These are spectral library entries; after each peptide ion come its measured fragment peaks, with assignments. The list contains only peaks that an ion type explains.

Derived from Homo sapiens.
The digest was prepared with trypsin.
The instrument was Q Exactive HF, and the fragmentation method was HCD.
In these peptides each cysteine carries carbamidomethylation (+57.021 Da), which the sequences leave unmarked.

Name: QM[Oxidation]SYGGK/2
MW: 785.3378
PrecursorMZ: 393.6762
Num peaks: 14
101.071 26 a1
104.053 38 immonium M
129.102 83 y1-18
130.086 69 y1-17
136.076 9 immonium Y
147.113 100 y1
204.134 5 y2
261.160 15 y3
320.642 4 y6-18^2
363.127 5 b3
384.671 56 precursor-18^2
622.226 6 b6-18
640.244 6 b6
658.283 9 y6
Match confidence: 95%